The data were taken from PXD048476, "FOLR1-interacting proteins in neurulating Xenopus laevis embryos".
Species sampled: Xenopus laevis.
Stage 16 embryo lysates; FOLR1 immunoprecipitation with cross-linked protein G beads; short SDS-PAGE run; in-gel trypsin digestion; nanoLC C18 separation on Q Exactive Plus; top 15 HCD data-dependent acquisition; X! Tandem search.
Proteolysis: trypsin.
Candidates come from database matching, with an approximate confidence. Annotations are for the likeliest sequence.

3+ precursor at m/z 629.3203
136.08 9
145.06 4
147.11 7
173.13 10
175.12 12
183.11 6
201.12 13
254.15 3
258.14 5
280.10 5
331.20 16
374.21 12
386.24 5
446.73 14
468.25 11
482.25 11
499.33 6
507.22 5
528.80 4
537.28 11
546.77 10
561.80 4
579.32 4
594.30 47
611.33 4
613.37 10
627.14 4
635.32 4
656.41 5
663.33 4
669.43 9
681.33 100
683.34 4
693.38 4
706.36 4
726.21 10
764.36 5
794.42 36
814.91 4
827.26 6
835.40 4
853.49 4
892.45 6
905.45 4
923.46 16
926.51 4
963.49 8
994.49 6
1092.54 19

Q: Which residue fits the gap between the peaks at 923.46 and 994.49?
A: Between the peaks lies a gap of 71.03, matching alanine (A), for which the residue mass is 71.04.

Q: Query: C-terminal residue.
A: R, that is, arginine.

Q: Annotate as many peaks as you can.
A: 175.12 = y(1) +R | 374.21 = y(3) +AQ | 537.28 = y(4) +Y | 594.30 = y(5) +G | 681.33 = y(6) +S | 794.42 = y(7) +I | 923.46 = y(8) +E | 994.49 = y(9) +A | 561.80 = y(10)++ +K | 814.91 = y(14)++ | 145.06 = b(2) +SG | 258.14 = b(3) +I | 386.24 = b(4) +K | 499.33 = b(5) +L | 613.37 = b(6) +N | 764.36 = b(7) +C[Trioxidation] | 892.45 = b(8) +K | 446.73 = b(8)++ | 963.49 = b(9) +A | 482.25 = b(9)++ | 1092.54 = b(10) +E | 546.77 = b(10)++ | 663.33 = y(6)-H2O | 905.45 = y(8)-H2O | 173.13 = int(IS-CO) | 183.11 = int(IS-H2O) | 201.12 = int(IS) | 280.10 = int(C[Trioxidation]K) | 507.22 = int(KLNC[Trioxidation]) | 136.08 = immonium Y

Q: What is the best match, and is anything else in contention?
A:
1) SGIKLNC[Trioxidation]KAEISGYAQR (prob. 85%)

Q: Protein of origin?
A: Vitellogenin-B1 (P19010), residues 50 to 66 (shared; other genes: 2).

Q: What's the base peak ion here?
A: The peak at m/z 681.33 comes from y(6), that is, the last 6 residues (SGYAQR), charge 1+.

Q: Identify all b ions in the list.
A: b2, b3, b4, b5, b6, b7, b8, b9 and b10.